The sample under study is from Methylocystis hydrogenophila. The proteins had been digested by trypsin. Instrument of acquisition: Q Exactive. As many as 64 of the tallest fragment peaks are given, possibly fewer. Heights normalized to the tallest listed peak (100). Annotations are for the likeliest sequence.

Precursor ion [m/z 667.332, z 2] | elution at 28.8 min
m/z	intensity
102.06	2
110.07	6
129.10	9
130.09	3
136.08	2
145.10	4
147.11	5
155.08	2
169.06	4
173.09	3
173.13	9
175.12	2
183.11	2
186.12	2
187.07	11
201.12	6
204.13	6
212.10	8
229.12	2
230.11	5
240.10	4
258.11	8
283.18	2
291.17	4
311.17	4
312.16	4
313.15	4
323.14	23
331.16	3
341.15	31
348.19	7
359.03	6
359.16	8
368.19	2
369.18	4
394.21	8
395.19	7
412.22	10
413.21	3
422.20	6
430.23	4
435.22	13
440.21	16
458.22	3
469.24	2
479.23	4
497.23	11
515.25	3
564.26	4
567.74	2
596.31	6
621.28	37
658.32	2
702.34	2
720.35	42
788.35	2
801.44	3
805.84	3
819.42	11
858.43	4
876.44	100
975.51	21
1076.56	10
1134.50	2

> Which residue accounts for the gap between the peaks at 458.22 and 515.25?
A gap of 57.03 fits glycine (G), residue mass 57.02.

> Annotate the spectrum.
y1 (147.11), y2 (204.13), y3 (291.17), y4 (348.19), y5 (435.22), y6 (564.26), y7 (621.28), y8 (720.35), y9 (819.42), y10 (876.44), y11 (975.51), y12 (1076.56), b2 (187.07), b3 (258.11), b4 (359.16), b5 (458.22), b6 (515.25), y1-H2O (129.10), y1-NH3 (130.09), y2-H2O (186.12), y4-NH3 (331.16), y8-H2O (702.34), y10-H2O (858.43), b2-H2O (169.06), b3-H2O (240.10), b4-H2O (341.15), b5-H2O (440.21), b6-H2O (497.23), b7-H2O (596.31), a1 (102.06), a3 (230.11), a5 (430.23), precursor-H2O++ (658.32), int(AT-CO) (145.10), int(AT-H2O) (155.08), int(AT) (173.09), int(TV-CO) (173.13), int(TV-H2O) (183.11), int(TV) (201.12)

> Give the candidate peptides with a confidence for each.
EGATVGVVGESGSGK
Confidence: 0.99
Alternatives: none in contention

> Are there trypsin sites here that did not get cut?
Zero missed sites.

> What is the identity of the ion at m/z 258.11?
m/z 258.11 is due to b3, that is, the first 3 residues (EGA), charge 1+.